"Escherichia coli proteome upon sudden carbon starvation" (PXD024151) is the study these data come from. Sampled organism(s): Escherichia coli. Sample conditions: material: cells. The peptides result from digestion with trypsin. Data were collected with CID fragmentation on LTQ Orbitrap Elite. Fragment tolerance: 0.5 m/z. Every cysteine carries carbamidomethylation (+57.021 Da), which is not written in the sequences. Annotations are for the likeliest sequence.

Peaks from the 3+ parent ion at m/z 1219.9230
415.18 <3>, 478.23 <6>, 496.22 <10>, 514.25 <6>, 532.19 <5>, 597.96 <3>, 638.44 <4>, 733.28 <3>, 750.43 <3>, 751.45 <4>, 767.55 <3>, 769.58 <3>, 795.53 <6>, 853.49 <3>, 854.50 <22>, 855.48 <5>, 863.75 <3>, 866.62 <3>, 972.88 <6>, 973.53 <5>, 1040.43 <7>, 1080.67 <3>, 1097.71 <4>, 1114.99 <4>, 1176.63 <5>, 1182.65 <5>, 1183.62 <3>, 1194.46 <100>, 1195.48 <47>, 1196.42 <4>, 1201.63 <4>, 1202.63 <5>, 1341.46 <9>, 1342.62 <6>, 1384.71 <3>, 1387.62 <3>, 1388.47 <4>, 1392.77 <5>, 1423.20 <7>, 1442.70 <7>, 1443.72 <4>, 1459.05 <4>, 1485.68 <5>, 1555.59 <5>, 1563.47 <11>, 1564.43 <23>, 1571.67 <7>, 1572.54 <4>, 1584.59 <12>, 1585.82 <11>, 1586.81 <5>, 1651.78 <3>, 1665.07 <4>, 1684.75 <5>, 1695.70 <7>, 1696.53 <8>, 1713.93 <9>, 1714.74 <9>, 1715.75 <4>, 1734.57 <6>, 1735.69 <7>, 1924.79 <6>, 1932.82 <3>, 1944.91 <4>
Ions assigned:
638.44,y(6)
854.50,y(8) +SE
1040.43,y(9) +W
1194.46,y(11) +PG
597.96,y(11)^2
1341.46,y(12) +M(ox)
1442.70,y(13) +T
1571.67,y(14) +E
1734.57,y(15) +Y
1944.91,y(17) +PI
1387.62,y(24)^2
1423.20,y(25)^2 +A
1563.47,y(28)^2 +PLA
1665.07,y(30)^2 +TT
532.19,b(5)
1485.68,b(14)
1584.59,b(15) +V
1713.93,b(16) +E
514.25,b(5)-H2O
855.48,y(8) M+1
1195.48,y(11) M+1
1342.62,y(12) M+1
1443.72,y(13) M+1
1572.54,y(14) M+1
1714.74,b(16) M+1
1735.69,y(15) M+1
Peptide: EVTTTPLAADDWKGVEPIYETM(ox)PGWSESTFGVK (prob. 99%)
Modifications: oxidation on M22 | Calculated monoisotopic mass: 3656.7232 Da | From protein: Adenylosuccinate synthetase (purA, P0A7D6) | Location: 355-387 | Taxon: Escherichia coli | Neutral mass: 3656.747 Da